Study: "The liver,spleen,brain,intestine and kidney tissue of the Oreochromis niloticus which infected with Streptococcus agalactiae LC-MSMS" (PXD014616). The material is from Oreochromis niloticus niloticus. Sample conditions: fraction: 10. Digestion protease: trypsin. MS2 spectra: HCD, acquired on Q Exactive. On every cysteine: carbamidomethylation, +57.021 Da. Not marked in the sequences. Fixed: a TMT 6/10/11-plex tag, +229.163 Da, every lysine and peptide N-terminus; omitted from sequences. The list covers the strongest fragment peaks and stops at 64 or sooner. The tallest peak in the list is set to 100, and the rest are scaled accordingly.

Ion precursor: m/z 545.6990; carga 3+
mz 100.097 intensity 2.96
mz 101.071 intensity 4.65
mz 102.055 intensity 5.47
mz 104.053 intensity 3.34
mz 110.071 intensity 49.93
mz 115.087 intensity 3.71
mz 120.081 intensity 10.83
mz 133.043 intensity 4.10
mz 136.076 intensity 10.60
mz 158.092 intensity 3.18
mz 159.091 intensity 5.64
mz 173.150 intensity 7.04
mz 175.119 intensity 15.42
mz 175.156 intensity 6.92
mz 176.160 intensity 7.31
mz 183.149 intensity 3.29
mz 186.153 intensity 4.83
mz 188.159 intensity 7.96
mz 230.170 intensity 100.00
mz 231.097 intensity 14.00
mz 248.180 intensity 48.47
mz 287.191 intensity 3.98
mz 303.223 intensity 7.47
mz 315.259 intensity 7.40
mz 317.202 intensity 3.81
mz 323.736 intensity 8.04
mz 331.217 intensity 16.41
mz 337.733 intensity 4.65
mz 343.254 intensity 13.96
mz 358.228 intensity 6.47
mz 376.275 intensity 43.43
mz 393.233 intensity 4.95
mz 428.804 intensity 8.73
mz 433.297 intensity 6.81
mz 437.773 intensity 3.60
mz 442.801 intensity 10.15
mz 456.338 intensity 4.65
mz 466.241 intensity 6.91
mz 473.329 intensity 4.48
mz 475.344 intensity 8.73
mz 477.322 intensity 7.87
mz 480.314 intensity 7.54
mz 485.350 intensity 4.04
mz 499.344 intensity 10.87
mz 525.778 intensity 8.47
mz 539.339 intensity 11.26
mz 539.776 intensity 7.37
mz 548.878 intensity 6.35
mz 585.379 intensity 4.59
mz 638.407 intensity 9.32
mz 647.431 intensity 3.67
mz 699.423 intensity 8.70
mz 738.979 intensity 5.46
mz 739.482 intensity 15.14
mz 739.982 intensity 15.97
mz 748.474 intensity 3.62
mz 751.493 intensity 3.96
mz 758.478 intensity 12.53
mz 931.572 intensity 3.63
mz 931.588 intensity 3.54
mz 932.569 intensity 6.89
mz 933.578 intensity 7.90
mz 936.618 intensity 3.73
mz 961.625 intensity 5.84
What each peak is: {"y1": 376.275, "y2": 539.339, "y3": 638.407, "y4": 751.493, "y6": 961.625, "b1": 317.202, "b2++": 337.733, "b4++": 442.801, "b5++": 499.344, "b6++": 548.878, "Imm-Y": 136.076, "tag ion": 230.170}
Likeliest peptide: SKPLIVYK
Assignment confidence: very strong
Competing matches: nothing close
Theoretical neutral mass: 1634.0739 Da
Intensity explained: 33%
Bond coverage: 6 of 7
Source protein: Scinderin (SCIN, A0A669DM73)
Protein positions: 486-493
Species: Oreochromis niloticus
Precursor neutral mass: 1634.075 Da
Stretches of unproven order: P3-L4